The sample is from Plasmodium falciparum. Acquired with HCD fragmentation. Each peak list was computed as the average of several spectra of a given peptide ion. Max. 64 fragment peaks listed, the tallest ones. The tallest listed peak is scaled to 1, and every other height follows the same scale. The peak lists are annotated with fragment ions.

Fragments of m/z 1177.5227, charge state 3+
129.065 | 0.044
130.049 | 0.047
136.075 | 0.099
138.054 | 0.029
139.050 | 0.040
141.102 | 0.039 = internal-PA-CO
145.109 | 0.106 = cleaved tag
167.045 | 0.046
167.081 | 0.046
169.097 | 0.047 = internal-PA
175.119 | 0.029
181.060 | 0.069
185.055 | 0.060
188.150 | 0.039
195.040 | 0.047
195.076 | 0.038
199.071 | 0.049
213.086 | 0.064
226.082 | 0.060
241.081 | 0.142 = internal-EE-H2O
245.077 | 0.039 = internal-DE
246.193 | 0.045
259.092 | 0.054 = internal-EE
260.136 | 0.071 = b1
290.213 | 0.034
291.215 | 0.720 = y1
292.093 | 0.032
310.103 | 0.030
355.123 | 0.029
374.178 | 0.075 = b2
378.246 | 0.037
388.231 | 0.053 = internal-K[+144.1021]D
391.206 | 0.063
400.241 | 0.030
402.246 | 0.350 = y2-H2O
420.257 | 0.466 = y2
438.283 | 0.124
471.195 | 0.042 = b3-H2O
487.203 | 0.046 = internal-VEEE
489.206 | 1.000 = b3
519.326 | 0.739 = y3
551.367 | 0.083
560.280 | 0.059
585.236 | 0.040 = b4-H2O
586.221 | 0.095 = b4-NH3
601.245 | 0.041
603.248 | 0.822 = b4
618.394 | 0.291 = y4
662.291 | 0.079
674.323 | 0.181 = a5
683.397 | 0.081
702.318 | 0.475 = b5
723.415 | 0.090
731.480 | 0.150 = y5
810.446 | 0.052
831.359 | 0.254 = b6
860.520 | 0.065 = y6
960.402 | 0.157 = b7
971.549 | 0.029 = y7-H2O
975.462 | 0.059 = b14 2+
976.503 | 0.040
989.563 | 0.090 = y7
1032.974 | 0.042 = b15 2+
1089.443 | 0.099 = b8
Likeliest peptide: [+144.1021]-DNDNVEEEPAC[+57.0215]FLK[+144.1021]DT[+79.9663]T[+79.9663]DEELVVEK[+144.1021]
Estimated confidence: 99%
Modifications: an iTRAQ 4-plex tag on the N-terminus, carbamidomethylation on C11, an iTRAQ 4-plex tag on K14, phosphorylation on T16, phosphorylation on T17 and an iTRAQ 4-plex tag on K25 | Monoisotopic mass: 3529.5462 Da | Residues the ladder does not order: P9-K14, T16-D18